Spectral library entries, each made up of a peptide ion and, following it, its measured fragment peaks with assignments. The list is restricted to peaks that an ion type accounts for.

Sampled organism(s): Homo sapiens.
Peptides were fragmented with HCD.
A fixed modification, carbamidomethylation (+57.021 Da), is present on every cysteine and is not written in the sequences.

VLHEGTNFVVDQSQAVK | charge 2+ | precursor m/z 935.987
BEGIN PEAKS
- 129.102 | 156 "y1-H2O"
- 147.113 | 216 "y1"
- 239.114 | 117 "HE-CO internal"
- 244.093 | 118 "DQ internal"
- 246.182 | 229 "y2"
- 249.098 | 144 "HE-H2O internal"
- 267.108 | 336 "HE internal"
- 317.219 | 231 "y3"
- 350.218 | 1000 "b3"
- 479.261 | 408 "b4"
- 532.310 | 136 "y5"
- 536.285 | 169 "b5"
- 637.330 | 137 "b6"
- 660.369 | 363 "y6"
- 751.375 | 157 "b7"
- 775.397 | 280 "y7"
- 813.392 | 143 "b15²⁺"
- 820.907 | 166 "y15-H2O²⁺"
- 821.408 | 195 "y15-H2O²⁺ isotope"
- 829.908 | 979 "y15²⁺"
- 874.466 | 313 "y8"
- 886.454 | 170 "y16²⁺"
- 898.443 | 292 "b8"
- 926.980 | 201 "prec-H2O²⁺"
- 927.476 | 412 "prec-NH3²⁺"
- 973.527 | 289 "y9"
- 997.502 | 280 "b9"
- 1096.575 | 237 "b10"
- 1120.598 | 215 "y10"
- 1211.599 | 139 "b11"
- 1234.643 | 216 "y11"
- 1335.693 | 115 "y12"
- 1336.693 | 118 "y12 isotope"
- 1392.712 | 707 "y13"
- 1521.748 | 473 "y14"
END PEAKS
Est. probability: 99%

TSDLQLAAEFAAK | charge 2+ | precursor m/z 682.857
BEGIN PEAKS
- 101.071 | 196 "immonium Q"
- 120.081 | 529 "immonium F"
- 129.102 | 413 "y1-H2O"
- 130.086 | 189 "y1-NH3"
- 147.113 | 335 "y1"
- 161.092 | 249 "a2"
- 171.076 | 176 "b2-H2O"
- 189.087 | 295 "b2"
- 201.123 | 330 "y2-NH3"
- 218.150 | 229 "y2"
- 242.150 | 235 "LQ internal"
- 286.103 | 528 "b3-H2O"
- 304.113 | 1000 "b3"
- 389.202 | 207 "a4"
- 417.197 | 193 "b4"
- 436.254 | 327 "y4"
- 565.294 | 172 "y5"
- 636.333 | 391 "y6"
- 707.370 | 903 "y7"
- 820.456 | 990 "y8"
- 931.488 | 252 "y9-NH3"
- 948.516 | 394 "y9"
END PEAKS
Est. probability: 99%

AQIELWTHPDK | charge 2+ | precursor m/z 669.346
BEGIN PEAKS
- 110.071 | 160 "immonium H"
- 129.102 | 129 "y1-H2O"
- 147.113 | 71 "y1"
- 183.076 | 401 "b2-NH3"
- 200.103 | 1000 "b2"
- 215.139 | 111 "IE-CO internal"
- 235.118 | 103 "HP internal"
- 239.114 | 71 "TH internal"
- 243.133 | 138 "IE internal"
- 313.186 | 130 "b3"
- 359.192 | 525 "y3"
- 407.183 | 79 "WTH-H2O internal"
- 425.191 | 112 "WTH internal"
- 442.228 | 75 "b4"
- 478.239 | 156 "y4-H2O"
- 496.250 | 221 "y4"
- 597.297 | 168 "y5"
- 783.377 | 224 "y6"
- 896.460 | 233 "y7"
- 1025.505 | 251 "y8"
- 1138.586 | 345 "y9"
END PEAKS
Est. probability: 99%

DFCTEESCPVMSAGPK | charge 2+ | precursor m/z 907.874
BEGIN PEAKS
- 129.102 | 116 "y1-H2O"
- 133.043 | 375 "immonium C(cam)"
- 235.108 | 437 "a2"
- 244.166 | 91 "y2"
- 262.085 | 124 "CT internal"
- 263.102 | 363 "b2"
- 301.187 | 230 "y3"
- 372.223 | 147 "y4"
- 373.117 | 94 "CTE-H2O internal"
- 391.127 | 93 "CTE internal"
- 423.133 | 326 "b3"
- 459.255 | 358 "y5"
- 590.298 | 284 "y6"
- 786.416 | 1000 "y8"
- 946.446 | 401 "y9"
- 1033.481 | 757 "y10"
- 1144.508 | 91 "y11-H2O"
- 1162.522 | 547 "y11"
- 1291.571 | 370 "y12"
- 1392.607 | 384 "y13"
END PEAKS
Est. probability: 99%

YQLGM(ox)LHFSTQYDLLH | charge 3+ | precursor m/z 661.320
BEGIN PEAKS
- 110.072 | 272 "immonium H"
- 120.081 | 72 "immonium F"
- 136.076 | 1000 "immonium Y"
- 156.077 | 472 "y1"
- 242.150 | 32 "QL internal"
- 251.151 | 33 "y2-H2O"
- 264.133 | 30 "a2"
- 269.161 | 113 "y2"
- 275.103 | 92 "b2-NH3"
- 292.129 | 422 "b2"
- 382.245 | 36 "y3"
- 405.214 | 34 "b3"
- 789.379 | 110 "y13²⁺"
- 813.916 | 44 "y14-CH4SO²⁺"
- 845.915 | 213 "y14²⁺"
- 889.447 | 37 "y7"
- 976.468 | 42 "y8"
- 1123.533 | 45 "y9"
- 1260.598 | 39 "y10"
END PEAKS
Est. probability: 99%